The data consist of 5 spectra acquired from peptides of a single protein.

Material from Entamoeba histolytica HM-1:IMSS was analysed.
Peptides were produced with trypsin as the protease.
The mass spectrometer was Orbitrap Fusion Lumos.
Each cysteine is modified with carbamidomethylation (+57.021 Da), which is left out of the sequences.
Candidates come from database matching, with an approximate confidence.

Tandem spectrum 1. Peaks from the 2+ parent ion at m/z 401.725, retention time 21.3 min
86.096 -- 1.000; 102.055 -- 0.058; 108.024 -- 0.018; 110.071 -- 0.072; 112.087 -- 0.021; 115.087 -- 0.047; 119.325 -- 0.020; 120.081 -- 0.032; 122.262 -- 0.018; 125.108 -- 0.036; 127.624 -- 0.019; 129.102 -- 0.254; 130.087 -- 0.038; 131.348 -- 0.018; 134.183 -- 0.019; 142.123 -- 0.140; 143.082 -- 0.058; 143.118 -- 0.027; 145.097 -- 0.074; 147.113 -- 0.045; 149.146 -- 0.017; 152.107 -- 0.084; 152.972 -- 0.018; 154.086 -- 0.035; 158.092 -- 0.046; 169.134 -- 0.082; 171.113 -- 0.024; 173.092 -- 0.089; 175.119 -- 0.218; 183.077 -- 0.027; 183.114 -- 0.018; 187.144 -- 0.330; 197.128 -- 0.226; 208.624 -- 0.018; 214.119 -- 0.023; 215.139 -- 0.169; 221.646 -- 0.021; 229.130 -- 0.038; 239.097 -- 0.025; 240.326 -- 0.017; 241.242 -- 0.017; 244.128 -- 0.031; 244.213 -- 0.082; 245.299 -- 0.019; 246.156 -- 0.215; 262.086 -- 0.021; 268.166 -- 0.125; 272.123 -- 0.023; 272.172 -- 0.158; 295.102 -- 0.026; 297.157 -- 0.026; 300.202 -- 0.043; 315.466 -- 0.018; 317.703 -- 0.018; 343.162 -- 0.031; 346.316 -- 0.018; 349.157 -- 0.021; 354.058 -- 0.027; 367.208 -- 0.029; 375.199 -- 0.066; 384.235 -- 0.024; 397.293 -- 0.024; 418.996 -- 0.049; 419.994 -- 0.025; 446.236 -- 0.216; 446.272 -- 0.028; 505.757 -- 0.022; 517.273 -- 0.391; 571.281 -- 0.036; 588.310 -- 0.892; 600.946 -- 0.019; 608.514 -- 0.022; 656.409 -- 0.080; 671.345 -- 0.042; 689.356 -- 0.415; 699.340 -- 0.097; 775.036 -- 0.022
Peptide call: LTAAAEAR, 99%
Explained peaks: 86.096: imm. L/I; 102.055: imm. E; 112.087: imm. R-NH3; 115.087: internal-AA-CO; 143.082: internal-AA; 145.097: internal-TA-CO; 158.092: y(1)-NH3; 173.092: internal-TA; 175.119: y(1); 187.144: a(2); 197.128: b(2)-H2O; 214.119: internal-AAA; 215.139: b(2); 229.130: y(2)-NH3; 244.128: internal-TAA; 246.156: y(2); 268.166: b(3)-H2O; 272.123: internal-AAE; 343.162: internal-AAAE; 375.199: y(3); 446.236: y(4); 517.273: y(5); 571.281: y(6)-NH3; 588.310: y(6); 671.345: y(7)-H2O; 689.356: y(7)

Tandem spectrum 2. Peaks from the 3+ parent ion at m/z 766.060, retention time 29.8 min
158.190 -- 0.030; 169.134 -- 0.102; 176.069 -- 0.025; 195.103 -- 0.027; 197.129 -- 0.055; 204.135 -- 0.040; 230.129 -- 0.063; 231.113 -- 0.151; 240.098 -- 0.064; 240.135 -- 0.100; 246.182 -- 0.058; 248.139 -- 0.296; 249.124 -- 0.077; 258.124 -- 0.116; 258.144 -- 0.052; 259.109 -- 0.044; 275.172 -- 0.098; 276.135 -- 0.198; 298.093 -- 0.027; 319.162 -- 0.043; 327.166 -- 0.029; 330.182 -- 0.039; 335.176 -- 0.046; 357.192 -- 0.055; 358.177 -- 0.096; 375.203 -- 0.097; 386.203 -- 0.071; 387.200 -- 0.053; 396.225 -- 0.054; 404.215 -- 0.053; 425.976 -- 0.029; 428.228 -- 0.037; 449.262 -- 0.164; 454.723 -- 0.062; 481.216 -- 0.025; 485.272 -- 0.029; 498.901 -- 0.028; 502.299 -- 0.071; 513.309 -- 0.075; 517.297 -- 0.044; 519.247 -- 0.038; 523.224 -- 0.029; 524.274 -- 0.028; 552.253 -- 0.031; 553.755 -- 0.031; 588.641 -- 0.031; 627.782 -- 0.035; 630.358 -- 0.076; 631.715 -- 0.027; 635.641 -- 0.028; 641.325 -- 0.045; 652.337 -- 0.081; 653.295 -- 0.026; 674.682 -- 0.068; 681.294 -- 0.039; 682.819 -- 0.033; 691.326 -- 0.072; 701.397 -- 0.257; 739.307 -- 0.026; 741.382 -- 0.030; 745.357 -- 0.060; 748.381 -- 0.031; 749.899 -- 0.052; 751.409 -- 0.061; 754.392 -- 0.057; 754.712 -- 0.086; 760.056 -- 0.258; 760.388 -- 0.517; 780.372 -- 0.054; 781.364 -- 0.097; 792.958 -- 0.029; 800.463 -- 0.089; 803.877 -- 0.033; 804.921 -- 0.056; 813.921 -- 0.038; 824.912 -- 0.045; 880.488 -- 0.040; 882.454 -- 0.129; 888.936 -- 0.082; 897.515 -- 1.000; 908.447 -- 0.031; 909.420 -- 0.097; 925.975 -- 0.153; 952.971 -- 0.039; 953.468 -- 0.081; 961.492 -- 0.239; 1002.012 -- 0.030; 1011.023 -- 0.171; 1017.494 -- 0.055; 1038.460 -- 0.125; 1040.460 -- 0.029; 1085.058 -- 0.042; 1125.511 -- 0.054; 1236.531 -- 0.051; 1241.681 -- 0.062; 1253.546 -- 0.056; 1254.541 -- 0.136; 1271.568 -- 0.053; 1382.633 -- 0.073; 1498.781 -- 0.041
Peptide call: QFVASHQQESEKPVAQQQVK, 99%
Explained peaks: 169.134: internal-PV-CO; 197.129: internal-PV; 240.135: internal-EK-H2O; 246.182: y(2); 248.139: a(2); 258.124: b(2)-H2O; 258.144: internal-EK; 259.109: b(2)-NH3; 276.135: b(2); 357.192: b(3)-H2O; 358.177: b(3)-NH3; 375.203: b(3); 396.225: internal-PVAQ; 428.228: b(4)-H2O; 449.262: y(8)++; 454.723: b(8)-H2O++; 481.216: internal-SHQQ; 485.272: y(4)-NH3; 502.299: y(4); 513.309: y(9)++; 519.247: b(9)-H2O++; 523.224: internal-HQQE; 630.358: y(5); 641.325: y(17)+++; 691.326: b(12)-H2O++; 701.397: y(6); 741.382: y(13)-NH3++; 749.899: y(13)++; 760.056: prec-H2O+++; 760.388: prec-NH3+++; 780.372: b(7)-H2O; 781.364: b(7)-NH3; 800.463: y(7); 804.921: y(14)-H2O++; 813.921: y(14)++; 824.912: b(15)-H2O++; 880.488: y(8)-NH3; 882.454: y(15)++; 888.936: b(16)-H2O++; 897.515: y(8); 908.447: b(8)-H2O; 909.420: b(8)-NH3; 925.975: y(16)++; 952.971: b(17)-H2O++; 953.468: b(17)-NH3++; 961.492: y(17)++; 1002.012: y(18)-H2O++; 1011.023: y(18)++; 1017.494: b(18)-NH3++; 1038.460: b(9)-NH3; 1241.681: y(11); 1253.546: b(11)-H2O; 1254.541: b(11)-NH3; 1271.568: b(11); 1382.633: b(12)-NH3; 1498.781: y(13)

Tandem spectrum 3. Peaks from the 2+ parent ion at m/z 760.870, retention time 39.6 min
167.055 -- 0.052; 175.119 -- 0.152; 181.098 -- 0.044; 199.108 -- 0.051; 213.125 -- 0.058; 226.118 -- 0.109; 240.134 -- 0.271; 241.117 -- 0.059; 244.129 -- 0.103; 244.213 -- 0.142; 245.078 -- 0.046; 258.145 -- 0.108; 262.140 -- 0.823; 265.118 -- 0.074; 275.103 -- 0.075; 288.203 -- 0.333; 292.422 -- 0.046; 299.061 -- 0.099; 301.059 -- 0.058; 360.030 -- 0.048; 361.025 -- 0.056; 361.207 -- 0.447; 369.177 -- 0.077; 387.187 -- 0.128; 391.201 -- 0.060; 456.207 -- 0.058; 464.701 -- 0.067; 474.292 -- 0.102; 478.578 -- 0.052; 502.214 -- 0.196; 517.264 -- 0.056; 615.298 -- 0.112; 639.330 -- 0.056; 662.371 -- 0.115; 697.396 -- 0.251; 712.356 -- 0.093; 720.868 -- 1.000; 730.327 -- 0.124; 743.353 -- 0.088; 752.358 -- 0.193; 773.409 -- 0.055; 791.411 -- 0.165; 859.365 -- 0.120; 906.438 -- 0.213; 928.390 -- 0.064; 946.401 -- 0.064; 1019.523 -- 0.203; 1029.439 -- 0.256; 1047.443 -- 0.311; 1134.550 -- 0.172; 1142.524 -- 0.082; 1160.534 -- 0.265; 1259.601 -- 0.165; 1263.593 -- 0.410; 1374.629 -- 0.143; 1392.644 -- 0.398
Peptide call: KEEDLDESTIVDK, 99%
Explained peaks: 240.134: b(2)-H2O; 241.117: b(2)-NH3; 244.129: y(2)-H2O; 245.078: internal-ED; 258.145: b(2); 262.140: y(2); 361.207: y(3); 369.177: b(3)-H2O; 387.187: b(3); 464.701: b(8)-H2O++; 474.292: y(4); 502.214: b(4); 615.298: b(5); 662.371: y(6); 730.327: b(6); 752.358: prec-NH3++; 773.409: y(7)-H2O; 791.411: y(7); 859.365: b(7); 906.438: y(8); 928.390: b(8)-H2O; 946.401: b(8); 1019.523: y(9); 1029.439: b(9)-H2O; 1047.443: b(9); 1134.550: y(10); 1142.524: b(10)-H2O; 1160.534: b(10); 1259.601: b(11); 1263.593: y(11); 1374.629: b(12); 1392.644: y(12)

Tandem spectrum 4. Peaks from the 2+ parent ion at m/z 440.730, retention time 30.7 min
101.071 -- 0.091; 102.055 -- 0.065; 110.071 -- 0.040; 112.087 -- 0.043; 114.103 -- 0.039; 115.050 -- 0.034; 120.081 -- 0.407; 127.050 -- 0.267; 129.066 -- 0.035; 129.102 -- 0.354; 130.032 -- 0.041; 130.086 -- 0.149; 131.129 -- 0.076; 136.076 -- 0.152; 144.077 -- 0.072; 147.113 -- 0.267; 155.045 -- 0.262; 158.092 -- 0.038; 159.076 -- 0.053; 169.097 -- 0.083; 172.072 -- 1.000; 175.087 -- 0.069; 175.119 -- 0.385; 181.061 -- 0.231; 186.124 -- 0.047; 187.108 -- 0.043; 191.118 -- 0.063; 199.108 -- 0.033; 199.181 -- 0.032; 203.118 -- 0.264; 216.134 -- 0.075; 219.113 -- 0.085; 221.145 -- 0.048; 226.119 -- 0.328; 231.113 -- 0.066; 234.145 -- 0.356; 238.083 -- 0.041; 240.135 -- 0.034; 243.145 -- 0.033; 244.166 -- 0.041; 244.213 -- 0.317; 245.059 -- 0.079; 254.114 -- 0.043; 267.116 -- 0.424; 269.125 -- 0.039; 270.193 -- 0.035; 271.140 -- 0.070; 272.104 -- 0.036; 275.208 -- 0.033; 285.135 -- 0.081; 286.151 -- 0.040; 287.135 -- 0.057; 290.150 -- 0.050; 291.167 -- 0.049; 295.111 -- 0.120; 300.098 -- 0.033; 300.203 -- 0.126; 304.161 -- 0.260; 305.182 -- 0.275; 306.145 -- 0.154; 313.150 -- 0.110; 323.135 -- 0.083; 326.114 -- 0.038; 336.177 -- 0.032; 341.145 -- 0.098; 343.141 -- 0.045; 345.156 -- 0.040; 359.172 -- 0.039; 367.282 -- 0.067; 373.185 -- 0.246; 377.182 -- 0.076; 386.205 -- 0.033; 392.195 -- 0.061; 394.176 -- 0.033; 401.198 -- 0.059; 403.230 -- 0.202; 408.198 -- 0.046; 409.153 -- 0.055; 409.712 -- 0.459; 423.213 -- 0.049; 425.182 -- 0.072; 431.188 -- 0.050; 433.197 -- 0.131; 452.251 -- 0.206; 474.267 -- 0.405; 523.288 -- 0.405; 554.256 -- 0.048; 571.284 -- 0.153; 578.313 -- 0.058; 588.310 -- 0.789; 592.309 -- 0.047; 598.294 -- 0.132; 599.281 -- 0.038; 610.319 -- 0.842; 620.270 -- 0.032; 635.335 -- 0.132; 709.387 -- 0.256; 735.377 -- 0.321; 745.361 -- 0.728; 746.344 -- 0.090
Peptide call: GNVSAFASK, 99%
Explained peaks: 120.081: imm. F; 129.102: y(1)-H2O; 130.086: y(1)-NH3; 144.077: a(2); 147.113: y(1); 155.045: b(2)-NH3; 172.072: b(2); 216.134: y(2)-H2O; 234.145: y(2); 243.145: a(3); 254.114: b(3)-NH3; 271.140: b(3); 290.150: internal-AFA; 305.182: y(3); 306.145: internal-SAF; 341.145: b(4)-NH3; 377.182: internal-SAFA; 452.251: y(4); 523.288: y(5); 592.309: y(6)-H2O; 610.319: y(6); 709.387: y(7)
Another precursor seems to contribute: M[+15.9949]FNAVER, charge 2, m/z 441.71; its peaks: 175.119: y(1); 295.111: b(2); 304.161: y(2); 403.230: y(3); 409.153: b(3); 474.267: y(4); 588.310: y(5); 735.377: y(6)

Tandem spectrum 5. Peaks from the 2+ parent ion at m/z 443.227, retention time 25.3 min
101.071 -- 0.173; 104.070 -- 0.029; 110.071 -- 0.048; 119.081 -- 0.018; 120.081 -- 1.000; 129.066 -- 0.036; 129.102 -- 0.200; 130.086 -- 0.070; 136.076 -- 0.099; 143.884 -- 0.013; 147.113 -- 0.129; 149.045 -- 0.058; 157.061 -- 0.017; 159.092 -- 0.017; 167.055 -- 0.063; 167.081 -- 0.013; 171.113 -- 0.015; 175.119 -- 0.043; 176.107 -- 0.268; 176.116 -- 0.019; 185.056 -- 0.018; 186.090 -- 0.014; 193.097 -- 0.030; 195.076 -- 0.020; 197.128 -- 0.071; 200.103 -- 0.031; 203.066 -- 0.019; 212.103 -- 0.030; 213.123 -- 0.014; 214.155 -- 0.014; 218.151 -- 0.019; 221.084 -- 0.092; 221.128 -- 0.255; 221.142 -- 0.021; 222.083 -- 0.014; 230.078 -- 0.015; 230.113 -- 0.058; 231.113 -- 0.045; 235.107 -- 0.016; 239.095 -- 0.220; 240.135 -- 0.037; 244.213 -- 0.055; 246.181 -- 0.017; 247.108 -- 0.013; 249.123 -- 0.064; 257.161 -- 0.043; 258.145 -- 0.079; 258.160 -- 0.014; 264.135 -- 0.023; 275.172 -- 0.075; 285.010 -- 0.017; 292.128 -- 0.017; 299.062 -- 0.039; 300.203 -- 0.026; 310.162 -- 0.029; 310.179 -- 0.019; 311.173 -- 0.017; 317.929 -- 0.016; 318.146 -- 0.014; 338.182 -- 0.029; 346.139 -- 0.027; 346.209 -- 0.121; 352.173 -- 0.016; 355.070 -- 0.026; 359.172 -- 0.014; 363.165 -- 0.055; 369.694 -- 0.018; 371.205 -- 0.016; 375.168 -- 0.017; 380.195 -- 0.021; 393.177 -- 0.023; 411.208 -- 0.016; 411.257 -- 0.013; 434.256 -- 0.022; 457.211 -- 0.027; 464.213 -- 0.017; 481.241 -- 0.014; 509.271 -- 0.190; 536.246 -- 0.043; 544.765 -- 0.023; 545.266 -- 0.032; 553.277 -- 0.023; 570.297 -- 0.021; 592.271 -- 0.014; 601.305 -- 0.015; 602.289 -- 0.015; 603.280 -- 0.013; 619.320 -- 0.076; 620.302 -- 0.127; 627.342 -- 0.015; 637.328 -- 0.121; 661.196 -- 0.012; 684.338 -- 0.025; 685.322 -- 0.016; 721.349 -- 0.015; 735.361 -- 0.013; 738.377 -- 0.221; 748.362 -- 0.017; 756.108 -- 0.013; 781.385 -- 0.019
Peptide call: FTQYAQK, 99%
Explained peaks: 101.071: imm. Q; 120.081: imm. F; 129.102: y(1)-H2O; 130.086: y(1)-NH3; 136.076: imm. Y; 147.113: y(1); 200.103: internal-AQ; 212.103: internal-TQ-H2O; 221.128: a(2); 230.113: internal-TQ; 231.113: b(2)-H2O; 235.107: internal-YA; 249.123: b(2); 257.161: y(2)-H2O; 258.145: y(2)-NH3; 264.135: internal-QY-CO; 275.172: y(2); 292.128: internal-QY; 346.209: y(3); 359.172: b(3)-H2O; 363.165: internal-QYA; 369.694: y(6)++; 375.168: internal-TQY-H2O; 393.177: internal-TQY; 464.213: internal-TQYA; 509.271: y(4); 620.302: y(5)-NH3; 637.328: y(5); 721.349: y(6)-NH3; 738.377: y(6)

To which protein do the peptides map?
Variant sh3 domain containing protein (EHI_054800, C4M2J9).

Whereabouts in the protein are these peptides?
KEEDLDESTIVDK (120-132), LTAAAEAR (197-204), QFVASHQQESEKPVAQQQVK (243-262), GNVSAFASK (263-271), FTQYAQK (272-278).

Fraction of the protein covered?
The covered part amounts to 57 of 471 residues (12%).